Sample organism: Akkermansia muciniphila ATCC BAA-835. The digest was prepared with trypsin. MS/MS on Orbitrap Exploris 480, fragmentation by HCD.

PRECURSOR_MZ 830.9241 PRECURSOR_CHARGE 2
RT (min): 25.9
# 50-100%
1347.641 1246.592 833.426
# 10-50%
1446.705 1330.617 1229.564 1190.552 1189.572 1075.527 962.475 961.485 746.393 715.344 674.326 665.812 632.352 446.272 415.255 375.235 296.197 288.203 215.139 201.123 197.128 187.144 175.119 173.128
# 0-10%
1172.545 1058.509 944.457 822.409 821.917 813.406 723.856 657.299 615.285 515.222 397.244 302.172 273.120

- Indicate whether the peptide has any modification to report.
  Negative.

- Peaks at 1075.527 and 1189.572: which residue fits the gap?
  The two peaks differ by 114.045; this matches asparagine (N), residue mass 114.043.

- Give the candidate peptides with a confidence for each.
  1) ITVTGNNQSNWASIR (0.99)

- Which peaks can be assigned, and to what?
  int TV-CO at 173.13; y1 at 175.12; a2 at 187.14; b2-H2O at 197.13; int TV at 201.12; b2 at 215.14; int TGN at 273.12; y2 at 288.20; b3-H2O at 296.20; int TVT at 302.17; y3 at 375.24; b4-H2O at 397.24; b4 at 415.26; y4 at 446.27; y11-NH3++ at 615.29; y5 at 632.35; y12-NH3++ at 665.81; y12++ at 674.33; y13-NH3++ at 715.34; y13++ at 723.86; y6 at 746.39; precursor-H2O++ at 821.92; precursor-NH3++ at 822.41; y7 at 833.43; y8-NH3 at 944.46; y8 at 961.49; y9-NH3 at 1058.51; y9 at 1075.53; y10-NH3 at 1172.55; y10 at 1189.57; y11-NH3 at 1229.56; y11 at 1246.59; y12-NH3 at 1330.62; y12 at 1347.64; y13 at 1446.71